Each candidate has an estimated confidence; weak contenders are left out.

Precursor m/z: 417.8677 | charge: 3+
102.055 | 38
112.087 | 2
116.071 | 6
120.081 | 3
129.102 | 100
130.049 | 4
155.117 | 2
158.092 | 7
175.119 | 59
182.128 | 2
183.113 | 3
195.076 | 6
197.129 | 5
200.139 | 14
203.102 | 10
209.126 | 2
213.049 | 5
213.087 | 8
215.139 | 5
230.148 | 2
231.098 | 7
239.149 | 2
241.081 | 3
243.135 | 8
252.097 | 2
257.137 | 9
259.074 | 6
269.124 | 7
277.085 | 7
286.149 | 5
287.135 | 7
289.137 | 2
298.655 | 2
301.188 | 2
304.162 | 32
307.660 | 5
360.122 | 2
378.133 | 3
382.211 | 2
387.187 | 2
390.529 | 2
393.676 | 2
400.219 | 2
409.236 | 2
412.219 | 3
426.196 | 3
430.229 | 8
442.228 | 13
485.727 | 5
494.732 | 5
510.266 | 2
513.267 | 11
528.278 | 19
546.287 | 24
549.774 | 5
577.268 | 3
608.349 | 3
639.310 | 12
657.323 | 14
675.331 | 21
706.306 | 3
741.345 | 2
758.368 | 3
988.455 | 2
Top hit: AKTEM(ox)EELER
Confidence: near certain
Molecular formula: C50H86N14O21S; Calculated mass: 1250.5813 Da; Error: +0.0 ppm; Bond coverage: 8 of 9; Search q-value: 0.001; Protein match: Myosin motor domain-containing protein (DPMN_026642, A0A9D4RDQ0); Organism: Dreissena polymorpha; Order not fixed by the main ion series: A1-K2
Explained peaks: {"E immonium": 102.055, "R-NH3 immonium": 112.087, "y1-NH3": 158.092, "y1": 175.119, "b2-H2O": 182.128, "b2-NH3": 183.113, "b2": 200.139, "internal-TE-CO": 203.102, "y3++": 209.126, "internal-TE-H2O": 213.087, "internal-EL-CO": 215.139, "internal-KT": 230.148, "internal-TE": 231.098, "internal-EL": 243.135, "internal-EM(ox)-H2O": 259.074, "internal-EM(ox)": 277.085, "y2-H2O": 286.149, "y2-NH3": 287.135, "b5++": 289.137, "b3": 301.188, "y2": 304.162, "internal-TEM(ox)-H2O": 360.122, "internal-TEM(ox)": 378.133, "y3-NH3": 400.219, "b4-H2O": 412.219, "b4": 430.229, "b5-CH4SO": 513.267, "y4-H2O": 528.278, "y4": 546.287, "b5": 577.268, "y5-H2O": 657.323, "y5": 675.331, "b6": 706.306, "y6-CH4SO": 758.368, "y8-CH4SO": 988.455}

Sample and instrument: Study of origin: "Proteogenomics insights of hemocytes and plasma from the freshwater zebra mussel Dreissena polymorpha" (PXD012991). Organism: Dreissena polymorpha. Protease: trypsin. The mass spectrometer was Q Exactive.